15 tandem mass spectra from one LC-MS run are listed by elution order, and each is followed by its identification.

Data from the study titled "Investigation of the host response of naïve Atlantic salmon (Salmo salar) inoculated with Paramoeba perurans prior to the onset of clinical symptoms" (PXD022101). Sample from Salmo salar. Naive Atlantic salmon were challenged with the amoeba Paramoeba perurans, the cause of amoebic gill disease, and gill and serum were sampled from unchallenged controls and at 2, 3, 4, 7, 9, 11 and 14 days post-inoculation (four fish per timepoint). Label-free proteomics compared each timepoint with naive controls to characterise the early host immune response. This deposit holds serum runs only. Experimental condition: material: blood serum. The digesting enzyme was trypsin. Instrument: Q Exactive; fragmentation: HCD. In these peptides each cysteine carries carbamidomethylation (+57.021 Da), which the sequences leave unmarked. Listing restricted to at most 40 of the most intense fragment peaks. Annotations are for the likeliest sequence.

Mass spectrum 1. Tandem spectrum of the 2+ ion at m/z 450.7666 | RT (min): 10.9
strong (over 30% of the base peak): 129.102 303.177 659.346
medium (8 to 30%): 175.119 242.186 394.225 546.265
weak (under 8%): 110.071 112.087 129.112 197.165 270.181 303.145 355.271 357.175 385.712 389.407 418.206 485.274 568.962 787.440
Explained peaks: [(175.119, "y1 +R"), (303.177, "y2 +Q"), (418.206, "y3 +D"), (546.265, "y4 +Q"), (659.346, "y5 +L"), (787.440, "y6 +K"), (394.225, "y6++"), (242.186, "b2 +LK"), (355.271, "b3 +L"), (385.712, "y6-NH3++"), (357.175, "LQD internal"), (485.274, "KLQD internal"), (112.087, "R-NH3 immonium"), (129.112, "R immonium")]
Proposed sequence: LKLQDQR, probability 99%
Modifications: none
Molecular formula: C38H69N13O12
Precursor mass error: -0.2 ppm
Precursor neutral mass: 899.519 Da
Order taken from the database: none

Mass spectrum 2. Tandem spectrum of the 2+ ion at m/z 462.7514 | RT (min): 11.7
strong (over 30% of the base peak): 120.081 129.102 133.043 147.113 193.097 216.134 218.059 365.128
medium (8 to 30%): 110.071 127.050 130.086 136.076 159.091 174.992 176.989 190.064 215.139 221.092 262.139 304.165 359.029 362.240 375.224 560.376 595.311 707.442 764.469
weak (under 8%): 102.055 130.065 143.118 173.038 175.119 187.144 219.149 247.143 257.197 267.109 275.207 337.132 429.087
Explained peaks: [(147.113, "y1 +K"), (275.207, "y2 +K"), (362.240, "y3 +S"), (560.376, "y5 +VV"), (707.442, "y6 +F"), (764.469, "y7 +G"), (218.059, "b2 +CG"), (365.128, "b3 +F"), (129.102, "y1-H2O"), (130.086, "y1-NH3"), (257.197, "y2-H2O"), (133.043, "a1"), (190.064, "a2"), (337.132, "a3"), (216.134, "SK internal"), (219.149, "FV-CO internal"), (247.143, "FV internal"), (304.165, "GFV internal"), (120.081, "F immonium")]
Proposed sequence: CGFVVSKK, probability 99%
Modifications: only the fixed ones
Molecular formula: C41H69N11O11S
Precursor mass error: -1.8 ppm
Precursor neutral mass: 923.488 Da
Order taken from the database: none

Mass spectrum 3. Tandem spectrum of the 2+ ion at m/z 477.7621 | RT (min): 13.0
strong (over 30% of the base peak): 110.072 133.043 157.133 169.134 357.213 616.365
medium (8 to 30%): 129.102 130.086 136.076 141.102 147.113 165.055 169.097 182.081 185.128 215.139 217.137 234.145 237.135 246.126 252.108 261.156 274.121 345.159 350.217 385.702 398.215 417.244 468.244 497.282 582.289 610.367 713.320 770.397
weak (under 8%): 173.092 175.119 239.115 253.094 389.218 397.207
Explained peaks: [(147.113, "y1 +K"), (261.156, "y2 +N"), (398.215, "y3 +H"), (497.282, "y4 +V"), (610.367, "y5 +I"), (770.397, "y6 +C"), (385.702, "y6++"), (185.128, "b2 +AL"), (345.159, "b3 +C"), (129.102, "y1-H2O"), (130.086, "y1-NH3"), (157.133, "a2"), (350.217, "IVH internal"), (110.072, "H immonium"), (133.043, "C(cam) immonium")]
Proposed sequence: ALCIVHNK, probability 99%
Modifications: only the fixed ones
Molecular formula: C41H71N13O11S
Precursor mass error: -2.1 ppm
Precursor neutral mass: 953.510 Da
Order taken from the database: A1-L2

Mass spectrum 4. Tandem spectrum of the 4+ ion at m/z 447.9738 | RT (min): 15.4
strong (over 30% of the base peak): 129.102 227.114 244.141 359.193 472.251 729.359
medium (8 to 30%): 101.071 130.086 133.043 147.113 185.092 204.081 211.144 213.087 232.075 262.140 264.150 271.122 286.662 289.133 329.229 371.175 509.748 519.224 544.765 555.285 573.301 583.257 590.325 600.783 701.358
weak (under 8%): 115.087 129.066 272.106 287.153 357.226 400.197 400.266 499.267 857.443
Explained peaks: [(147.113, "y1 +K"), (262.140, "y2 +D"), (359.193, "y3 +P"), (519.224, "y4 +C"), (729.359, "y6 +PL"), (544.765, "y9++ +ACK"), (244.141, "b2 +SR"), (357.226, "b3 +I"), (472.251, "b4 +D"), (573.301, "b5 +T"), (287.153, "b5++"), (701.358, "b6 +Q"), (129.102, "y1-H2O"), (130.086, "y1-NH3"), (227.114, "b2-NH3"), (555.285, "b5-H2O"), (329.229, "a3"), (185.092, "PD-CO internal"), (204.081, "AC-CO internal"), (211.144, "PL internal"), (213.087, "PD internal"), (232.075, "AC internal"), (289.133, "CK internal"), (371.175, "PLC internal"), (499.267, "CKPL internal"), (583.257, "PLCPD internal"), (101.071, "Q immonium"), (133.043, "C(cam) immonium")]
Proposed sequence: SRIDTQACKPLCPDK, probability 99%
Modifications: only the fixed ones
Molecular formula: C73H125N23O25S2
Precursor mass error: +0.1 ppm
Precursor neutral mass: 1787.866 Da
Order taken from the database: S1-R2, A7-K9, P10-L11

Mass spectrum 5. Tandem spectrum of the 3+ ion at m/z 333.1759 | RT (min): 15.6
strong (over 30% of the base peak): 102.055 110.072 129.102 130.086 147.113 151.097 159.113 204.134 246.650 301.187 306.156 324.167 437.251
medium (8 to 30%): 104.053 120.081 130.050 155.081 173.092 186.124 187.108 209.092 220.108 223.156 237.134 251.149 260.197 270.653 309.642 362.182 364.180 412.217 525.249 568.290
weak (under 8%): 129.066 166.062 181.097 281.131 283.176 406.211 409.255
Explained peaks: [(147.113, "y1 +K"), (204.134, "y2 +G"), (301.187, "y3 +P"), (151.097, "y3++"), (406.211, "y7++"), (187.108, "b2 +SV"), (324.167, "b3 +H"), (437.251, "b4 +I"), (568.290, "b5 +M"), (129.102, "y1-H2O"), (130.086, "y1-NH3"), (186.124, "y2-H2O"), (283.176, "y3-H2O"), (412.217, "y4-H2O"), (306.156, "b3-H2O"), (159.113, "a2"), (409.255, "a4"), (155.081, "PG internal"), (223.156, "HI-CO internal"), (237.134, "VH internal"), (251.149, "HI internal"), (102.055, "E immonium"), (104.053, "M immonium"), (110.072, "H immonium")]
Proposed sequence: SVHIMEPGK, probability 99%
Modifications: none
Molecular formula: C43H72N12O13S
Precursor mass error: -0.4 ppm
Precursor neutral mass: 996.506 Da
Order taken from the database: S1-V2

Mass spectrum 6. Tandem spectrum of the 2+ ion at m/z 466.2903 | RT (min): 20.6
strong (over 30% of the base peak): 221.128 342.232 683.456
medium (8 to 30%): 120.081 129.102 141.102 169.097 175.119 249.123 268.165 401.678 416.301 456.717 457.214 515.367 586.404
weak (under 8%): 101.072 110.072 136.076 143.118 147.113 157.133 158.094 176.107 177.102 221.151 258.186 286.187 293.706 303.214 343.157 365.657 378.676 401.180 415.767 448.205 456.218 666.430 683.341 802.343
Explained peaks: [(175.119, "y1 +R"), (303.214, "y2 +K"), (416.301, "y3 +I"), (515.367, "y4 +V"), (258.186, "y4++"), (586.404, "y5 +A"), (293.706, "y5++"), (683.456, "y6 +P"), (342.232, "y6++"), (415.767, "y7++ +F"), (249.123, "b2 +TF"), (158.094, "y1-NH3"), (286.187, "y2-NH3"), (666.430, "y6-NH3"), (221.128, "a2"), (141.102, "PA-CO internal"), (169.097, "PA internal"), (268.165, "PAV internal"), (120.081, "F immonium")]
Proposed sequence: TFPAVIKR, probability 99%
Modifications: none
Molecular formula: C44H74N12O10
Precursor mass error: +1.0 ppm
Precursor neutral mass: 930.566 Da
Order taken from the database: none

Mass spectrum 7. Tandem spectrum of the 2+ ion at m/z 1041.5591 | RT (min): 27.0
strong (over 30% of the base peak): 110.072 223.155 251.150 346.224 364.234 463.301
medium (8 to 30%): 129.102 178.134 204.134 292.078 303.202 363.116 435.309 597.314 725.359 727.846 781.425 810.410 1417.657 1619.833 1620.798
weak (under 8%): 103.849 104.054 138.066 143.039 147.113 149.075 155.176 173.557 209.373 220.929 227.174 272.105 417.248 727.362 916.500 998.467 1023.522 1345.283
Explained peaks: [(147.113, "y1 +K"), (204.134, "y2 +G"), (303.202, "y3 +V"), (417.248, "y4 +N"), (1023.522, "y10"), (1619.833, "y15"), (810.410, "y15++"), (916.500, "y17++ +LV"), (251.150, "b2 +HI"), (364.234, "b3 +L"), (463.301, "b4 +V"), (129.102, "y1-H2O"), (346.224, "b3-H2O"), (223.155, "a2"), (435.309, "a4"), (227.174, "IL internal"), (597.314, "PFSHK internal"), (110.072, "H immonium")]
Proposed sequence: HILVPFSHKGEYGVTNVGK, probability 90%
Modifications: none
Molecular formula: C96H148N26O26
Precursor mass error: -1.0 ppm
Precursor neutral mass: 2081.104 Da
Order taken from the database: H1-I2, P5-K9, G10-T15

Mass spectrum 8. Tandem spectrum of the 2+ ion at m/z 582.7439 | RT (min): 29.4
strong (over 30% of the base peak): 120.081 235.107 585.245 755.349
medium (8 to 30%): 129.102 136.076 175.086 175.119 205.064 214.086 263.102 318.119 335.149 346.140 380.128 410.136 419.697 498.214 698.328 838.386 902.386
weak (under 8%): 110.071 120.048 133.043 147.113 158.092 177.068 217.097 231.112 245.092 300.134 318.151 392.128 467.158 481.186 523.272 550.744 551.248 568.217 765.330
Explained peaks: [(175.119, "y1 +R"), (335.149, "y2 +C"), (498.214, "y3 +Y"), (585.245, "y4 +S"), (698.328, "y5 +L"), (755.349, "y6 +G"), (902.386, "y7 +M[+15.9949]"), (263.102, "b2 +DF"), (410.136, "b3 +M[+15.9949]"), (467.158, "b4 +G"), (158.092, "y1-NH3"), (318.119, "y2-NH3"), (481.186, "y3-NH3"), (568.217, "y4-NH3"), (838.386, "y7-CH4SO"), (245.092, "b2-H2O"), (346.140, "b3-CH4SO"), (392.128, "b3-H2O"), (235.107, "a2"), (550.744, "prec-CH4SO++"), (177.068, "M[+15.9949]G-CO internal"), (205.064, "M[+15.9949]G internal"), (318.151, "M[+15.9949]GL internal"), (120.081, "F immonium"), (133.043, "C(cam) immonium"), (136.076, "Y immonium"), (551.248, "prec-CH4SO++ M+1")]
Proposed sequence: DFM[+15.9949]GLSYCR, probability 99%
Modifications: oxidation on M3
Molecular formula: C49H73N13O16S2
Precursor mass error: -0.6 ppm
Precursor neutral mass: 1163.473 Da
Order taken from the database: D1-F2

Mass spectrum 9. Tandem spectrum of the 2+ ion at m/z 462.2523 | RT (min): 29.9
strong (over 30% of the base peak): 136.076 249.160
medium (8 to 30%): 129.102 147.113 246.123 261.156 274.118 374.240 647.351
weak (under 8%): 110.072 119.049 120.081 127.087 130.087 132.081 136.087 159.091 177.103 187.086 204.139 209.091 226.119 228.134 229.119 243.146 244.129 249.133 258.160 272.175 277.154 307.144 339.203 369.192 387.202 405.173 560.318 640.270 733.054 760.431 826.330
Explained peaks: [(147.113, "y1 +K"), (261.156, "y2 +N"), (374.240, "y3 +I"), (560.318, "y4 +W"), (647.351, "y5 +S"), (760.431, "y6 +I"), (277.154, "b2 +YI"), (129.102, "y1-H2O"), (130.087, "y1-NH3"), (243.146, "y2-H2O"), (244.129, "y2-NH3"), (249.160, "a2"), (228.134, "IN internal"), (246.123, "SW-CO internal"), (274.118, "SW internal"), (369.192, "ISW-H2O internal"), (387.202, "ISW internal"), (136.076, "Y immonium"), (159.091, "W immonium")]
Proposed sequence: YISWINK, probability 99%
Modifications: none
Molecular formula: C45H66N10O11
Precursor mass error: -1.3 ppm
Precursor neutral mass: 922.490 Da
Order taken from the database: none

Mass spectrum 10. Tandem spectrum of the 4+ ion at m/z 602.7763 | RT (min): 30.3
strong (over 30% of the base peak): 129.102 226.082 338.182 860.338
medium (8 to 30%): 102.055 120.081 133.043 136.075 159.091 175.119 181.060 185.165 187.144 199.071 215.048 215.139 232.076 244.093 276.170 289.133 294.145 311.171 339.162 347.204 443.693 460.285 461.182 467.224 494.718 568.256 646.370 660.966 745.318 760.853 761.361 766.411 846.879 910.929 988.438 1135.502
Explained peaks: [(175.119, "y1 +R"), (338.182, "y2 +Y"), (467.224, "y3 +E"), (745.318, "y5 +YD"), (860.338, "y6 +D"), (988.438, "y7 +K"), (494.718, "y7++"), (1135.502, "y8 +F"), (568.256, "y8++"), (760.853, "y13++"), (846.879, "y15++ +GD"), (910.929, "y16++ +K"), (660.966, "y17+++ +C"), (244.093, "b2 +EN"), (226.082, "b2-H2O"), (339.162, "b3-H2O"), (102.055, "a1"), (232.076, "AC internal"), (276.170, "FK internal"), (289.133, "CK internal"), (461.182, "CKGD internal"), (120.081, "F immonium"), (133.043, "C(cam) immonium"), (136.075, "Y immonium"), (761.361, "y13++ M+1")]
Proposed sequence: ENIACKGDSGGALFKDYDEYR, probability 99%
Modifications: only the fixed ones
Molecular formula: C103H154N28O37S
Precursor mass error: +0.4 ppm
Precursor neutral mass: 2407.076 Da
Order taken from the database: E1-N2, I3-A4, G7-D8, S9-L13, Y17-D18

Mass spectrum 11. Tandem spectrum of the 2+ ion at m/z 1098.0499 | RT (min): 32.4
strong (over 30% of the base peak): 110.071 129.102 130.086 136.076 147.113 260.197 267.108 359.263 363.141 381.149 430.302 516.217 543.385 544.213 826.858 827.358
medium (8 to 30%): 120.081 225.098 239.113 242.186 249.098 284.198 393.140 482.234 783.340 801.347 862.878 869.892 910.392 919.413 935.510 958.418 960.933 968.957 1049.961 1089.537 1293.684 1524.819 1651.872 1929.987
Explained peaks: [(147.113, "y1 +K"), (260.197, "y2 +L"), (359.263, "y3 +V"), (430.302, "y4 +A"), (543.385, "y5 +I"), (935.510, "y8 +YND"), (1293.684, "y12"), (1651.872, "y15 +KET"), (267.108, "b2 +HE"), (381.149, "b3 +N"), (544.213, "b4 +Y"), (801.347, "b6 +KE"), (826.858, "b14++"), (129.102, "y1-H2O"), (130.086, "y1-NH3"), (242.186, "y2-H2O"), (249.098, "b2-H2O"), (363.141, "b3-H2O"), (783.340, "b6-H2O"), (910.392, "b16-NH3++"), (239.113, "a2"), (516.217, "a4"), (1089.537, "prec-NH3++"), (393.140, "YND internal"), (110.071, "H immonium"), (136.076, "Y immonium"), (827.358, "b14++ M+1")]
Proposed sequence: HENYKETSTAVYNDIAVLK, probability 99%
Modifications: none
Molecular formula: C97H151N25O33
Precursor mass error: -2.4 ppm
Precursor neutral mass: 2194.085 Da
Order taken from the database: H1-E2, K5-E6, S8-V11, Y12-D14

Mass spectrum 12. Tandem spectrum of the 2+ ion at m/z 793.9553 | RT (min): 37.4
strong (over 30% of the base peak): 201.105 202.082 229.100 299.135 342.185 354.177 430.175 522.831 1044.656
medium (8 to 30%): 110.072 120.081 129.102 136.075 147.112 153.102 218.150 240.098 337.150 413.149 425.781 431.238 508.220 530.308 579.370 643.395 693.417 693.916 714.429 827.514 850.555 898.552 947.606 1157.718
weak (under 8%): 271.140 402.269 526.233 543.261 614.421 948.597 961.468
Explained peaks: [(147.112, "y1 +K"), (218.150, "y2 +A"), (402.269, "y4 +AI"), (614.421, "y6 +VL"), (850.555, "y8 +HV"), (425.781, "y8++"), (947.606, "y9 +P"), (1044.656, "y10 +P"), (522.831, "y10++"), (579.370, "y11++ +L"), (693.417, "y13++ +PM"), (202.082, "b2 +SN"), (299.135, "b3 +P"), (430.175, "b4 +M"), (543.261, "b5 +L"), (129.102, "y1-H2O"), (413.149, "b4-NH3"), (526.233, "b5-NH3"), (271.140, "a3"), (201.105, "PM-CO internal"), (229.100, "PM internal"), (342.185, "PML internal"), (431.238, "PPHV internal"), (530.308, "PPHVV internal"), (643.395, "PPHVVL internal"), (110.072, "H immonium"), (693.916, "y13++ M+1")]
Proposed sequence: SNPMLPPHVVLAIAK, probability 99%
Modifications: none
Molecular formula: C73H123N19O18S
Precursor mass error: -3.4 ppm
Precursor neutral mass: 1585.896 Da
Order taken from the database: S1-N2, H8-V9, V10-L11, A12-I13

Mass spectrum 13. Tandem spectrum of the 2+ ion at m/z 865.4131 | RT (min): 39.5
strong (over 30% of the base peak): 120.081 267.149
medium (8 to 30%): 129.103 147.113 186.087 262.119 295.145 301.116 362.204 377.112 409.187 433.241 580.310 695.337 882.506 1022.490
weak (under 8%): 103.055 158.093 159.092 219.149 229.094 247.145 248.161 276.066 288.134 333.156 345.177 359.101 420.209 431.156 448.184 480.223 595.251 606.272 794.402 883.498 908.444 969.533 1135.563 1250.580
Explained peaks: [(147.113, "y1 +K"), (248.161, "y2 +T"), (362.204, "y3 +N"), (433.241, "y4 +A"), (580.310, "y5 +F"), (695.337, "y6 +D"), (794.402, "y7 +V"), (908.444, "y8 +N"), (1022.490, "y9 +N"), (1135.563, "y10 +I"), (295.145, "b2 +FF"), (409.187, "b3 +N"), (480.223, "b4 +A"), (595.251, "b5 +D"), (129.103, "y1-H2O"), (345.177, "y3-NH3"), (267.149, "a2"), (158.093, "NA-CO internal"), (186.087, "NA internal"), (229.094, "NN internal"), (262.119, "FN internal"), (301.116, "NAD internal"), (333.156, "FNA internal"), (448.184, "FNAD internal"), (120.081, "F immonium")]
Proposed sequence: FFNADINNVDFANTK, probability 99%
Modifications: none
Molecular formula: C78H112N20O25
Precursor mass error: +0.5 ppm
Precursor neutral mass: 1728.812 Da
Order taken from the database: none

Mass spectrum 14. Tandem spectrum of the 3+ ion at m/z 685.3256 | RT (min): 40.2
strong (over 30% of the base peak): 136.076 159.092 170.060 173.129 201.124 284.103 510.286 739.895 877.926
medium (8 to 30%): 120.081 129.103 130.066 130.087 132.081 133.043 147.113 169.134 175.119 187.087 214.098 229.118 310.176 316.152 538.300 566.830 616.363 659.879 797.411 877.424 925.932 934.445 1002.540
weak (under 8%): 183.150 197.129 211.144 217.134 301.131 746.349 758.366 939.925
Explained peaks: [(175.119, "y1 +R"), (538.300, "y4 +YSL"), (510.286, "y8++"), (566.830, "y9++ +L"), (616.363, "y10++ +V"), (659.879, "y11++ +S"), (739.895, "y12++ +C"), (797.411, "y13++ +D"), (877.424, "y14++ +C"), (934.445, "y15++ +N"), (301.131, "b2 +WN"), (1002.540, "y8-NH3"), (925.932, "y15-NH3++"), (284.103, "b2-NH3"), (173.129, "SL-CO internal"), (183.150, "LP-CO internal"), (201.124, "SL internal"), (211.144, "LP internal"), (133.043, "C(cam) immonium"), (136.076, "Y immonium"), (159.092, "W immonium"), (877.926, "y14++ M+1")]
Proposed sequence: WNCDCSVLPLRDYSLR, probability 99%
Modifications: only the fixed ones
Molecular formula: C88H136N26O27S2
Precursor mass error: +1.9 ppm
Precursor neutral mass: 2052.955 Da
Order taken from the database: P9-D12, Y13-L15

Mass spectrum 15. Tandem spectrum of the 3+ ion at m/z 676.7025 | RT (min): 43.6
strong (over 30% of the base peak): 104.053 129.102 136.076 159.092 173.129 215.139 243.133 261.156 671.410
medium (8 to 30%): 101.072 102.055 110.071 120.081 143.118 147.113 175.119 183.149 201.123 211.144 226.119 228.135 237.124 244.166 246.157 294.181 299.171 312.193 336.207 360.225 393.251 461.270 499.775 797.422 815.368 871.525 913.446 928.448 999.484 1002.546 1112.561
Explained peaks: [(147.113, "y1 +K"), (261.156, "y2 +N"), (360.225, "y3 +V"), (461.270, "y4 +T"), (671.410, "y6 +PL"), (336.207, "y6++"), (871.525, "y8 +SL"), (243.133, "b2 +IE"), (913.446, "b8"), (129.102, "y1-H2O"), (215.139, "a2"), (173.129, "SL-CO internal"), (183.149, "LP-CO internal"), (201.123, "SL internal"), (211.144, "LP internal"), (294.181, "PLT-H2O internal"), (299.171, "QGL internal"), (312.193, "PLT internal"), (101.072, "Q immonium"), (102.055, "E immonium"), (104.053, "M immonium"), (159.092, "W immonium")]
Proposed sequence: IEWNKGQGLMSLPLTVNK, probability 99%
Modifications: none
Molecular formula: C91H150N24O26S
Precursor mass error: -0.8 ppm
Precursor neutral mass: 2027.086 Da
Order taken from the database: I1-E2, W3-G8, L9-M10, S11-L12, P13-L14